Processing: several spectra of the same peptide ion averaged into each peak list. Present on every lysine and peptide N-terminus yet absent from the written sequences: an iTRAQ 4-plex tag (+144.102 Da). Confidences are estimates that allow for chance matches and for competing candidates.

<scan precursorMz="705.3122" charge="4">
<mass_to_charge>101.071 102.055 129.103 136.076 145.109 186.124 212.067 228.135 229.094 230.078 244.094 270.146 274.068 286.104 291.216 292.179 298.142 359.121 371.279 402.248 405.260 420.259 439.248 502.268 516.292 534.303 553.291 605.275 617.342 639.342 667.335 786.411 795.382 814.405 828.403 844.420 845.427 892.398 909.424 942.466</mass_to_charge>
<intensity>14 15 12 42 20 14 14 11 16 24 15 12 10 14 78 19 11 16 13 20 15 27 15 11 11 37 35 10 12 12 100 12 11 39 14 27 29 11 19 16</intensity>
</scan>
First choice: FFNNFQTDS[Phospho]IDNEINNM[Oxidation]NEK [80%]; or FFNNFQT[Phospho]DSIDNEINNM[Oxidation]NEK [20%]
Assignments for the leading candidate: 667.34: b4; 291.22: y1; 814.41: b5; 534.30: y3; 553.29: b3; 845.43: y6-CH4SO; 420.26: y2; 230.08: int. DN; 145.11: whole tag; 402.25: y2-H2O; 909.42: y6; 292.18: b1; 229.09: int. NN; 942.47: b6; 359.12: int. DNE; 102.06: Imm-E; 439.25: b2; 244.09: int. NE; 101.07: Imm-Q; 786.41: a5; 639.34: a4; 617.34: y4-CH4SO; 228.14: int. IN; 516.29: y3-H2O; 795.38: y5; 892.40: y6-NH3

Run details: The sample was obtained from Plasmodium falciparum. The fragmentation method was HCD.